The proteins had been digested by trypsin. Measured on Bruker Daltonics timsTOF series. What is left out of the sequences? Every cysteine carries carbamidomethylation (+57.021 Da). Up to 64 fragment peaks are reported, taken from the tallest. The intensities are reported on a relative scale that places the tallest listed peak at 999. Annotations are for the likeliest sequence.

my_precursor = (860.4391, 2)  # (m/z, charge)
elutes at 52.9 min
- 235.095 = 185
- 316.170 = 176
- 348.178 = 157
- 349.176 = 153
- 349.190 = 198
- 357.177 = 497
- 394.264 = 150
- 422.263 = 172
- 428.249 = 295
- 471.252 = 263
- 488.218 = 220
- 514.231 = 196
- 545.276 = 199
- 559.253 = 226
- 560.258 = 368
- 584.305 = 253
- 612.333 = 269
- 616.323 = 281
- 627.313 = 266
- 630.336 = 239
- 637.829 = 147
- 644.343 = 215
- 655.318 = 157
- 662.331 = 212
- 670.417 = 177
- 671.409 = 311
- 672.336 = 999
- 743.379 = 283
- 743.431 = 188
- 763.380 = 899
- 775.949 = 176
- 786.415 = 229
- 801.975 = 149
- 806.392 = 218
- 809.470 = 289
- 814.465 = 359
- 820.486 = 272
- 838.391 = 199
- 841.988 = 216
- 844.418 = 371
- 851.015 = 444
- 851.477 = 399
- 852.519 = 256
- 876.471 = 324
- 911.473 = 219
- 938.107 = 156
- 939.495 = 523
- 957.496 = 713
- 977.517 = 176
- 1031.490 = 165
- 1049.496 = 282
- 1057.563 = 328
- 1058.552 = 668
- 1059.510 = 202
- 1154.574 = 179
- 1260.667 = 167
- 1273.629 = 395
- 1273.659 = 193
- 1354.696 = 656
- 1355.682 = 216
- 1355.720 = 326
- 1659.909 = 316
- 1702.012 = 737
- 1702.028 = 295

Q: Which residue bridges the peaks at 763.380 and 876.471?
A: Between the peaks lies a gap of 113.091, matching leucine or isoleucine (L/I), for which the residue mass is 113.084.

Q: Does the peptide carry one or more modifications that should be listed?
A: Negative.

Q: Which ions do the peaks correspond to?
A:
m/z 235.095: y2
m/z 348.178: y3
m/z 662.331: y7
m/z 763.380: y8
m/z 876.471: y9
m/z 977.517: y10
m/z 316.170: b3
m/z 559.253: b5
m/z 672.336: b6
m/z 743.379: b7
m/z 844.418: b8
m/z 957.496: b9
m/z 1058.552: b10
m/z 1273.659: b13
m/z 655.318: b6-NH3
m/z 939.495: b9-H2O
m/z 1154.574: b12-H2O
m/z 1354.696: b14-H2O
m/z 1355.682: b14-NH3
m/z 644.343: a6
m/z 357.177: LQD internal
m/z 488.218: MLQD internal

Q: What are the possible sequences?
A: AMLQDIATLTGGTVISE (very strong, 99%)